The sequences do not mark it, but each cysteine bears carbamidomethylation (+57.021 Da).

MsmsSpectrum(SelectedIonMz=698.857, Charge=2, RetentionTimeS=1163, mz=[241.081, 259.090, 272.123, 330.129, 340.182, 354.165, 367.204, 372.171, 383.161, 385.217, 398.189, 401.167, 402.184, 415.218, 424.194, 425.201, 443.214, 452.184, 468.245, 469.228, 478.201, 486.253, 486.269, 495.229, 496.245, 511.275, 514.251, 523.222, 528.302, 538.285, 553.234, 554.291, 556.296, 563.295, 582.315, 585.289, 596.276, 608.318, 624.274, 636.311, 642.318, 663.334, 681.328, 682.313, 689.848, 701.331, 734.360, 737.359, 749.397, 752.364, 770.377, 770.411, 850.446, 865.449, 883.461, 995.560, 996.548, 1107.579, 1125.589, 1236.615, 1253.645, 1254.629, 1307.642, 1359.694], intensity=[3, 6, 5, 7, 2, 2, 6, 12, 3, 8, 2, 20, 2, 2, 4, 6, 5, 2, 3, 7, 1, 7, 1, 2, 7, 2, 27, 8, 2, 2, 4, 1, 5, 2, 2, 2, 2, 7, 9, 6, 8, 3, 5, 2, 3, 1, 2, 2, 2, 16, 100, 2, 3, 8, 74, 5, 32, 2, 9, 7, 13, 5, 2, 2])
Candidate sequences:
- AAEELLAGQEHTK (99%)
Modified residues: none; Molecular formula: C59H97N17O22; Calculated mass: 1395.6994 Da; Explained intensity: 75%; Residues the ladder does not order: A7-G8, H11-K13
Annotation:
770.38: y7
883.46: b9
996.55: y9
514.25: b5
401.17: b4
752.36: y7-H2O
1125.59: y10
642.32: y5
865.45: b9-H2O
385.22: y3
496.25: b5-H2O
486.25: a5
1236.62: y11-H2O
330.13: internal AEE
367.20: y3-H2O
259.09: internal EE
681.33: y6-H2O
443.21: internal AEEL
272.12: b3
1254.63: y11
689.85: precursor-H2O^2
241.08: internal EE-H2O
663.33: y12^2
383.16: b4-H2O
682.31: y6-NH3
1107.58: y10-H2O
452.18: internal GQEH
563.30: y10^2
1307.64: y12-H2O
554.29: y10-H2O^2

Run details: Digestion protease: trypsin. These spectra were measured on timsTOF Pro.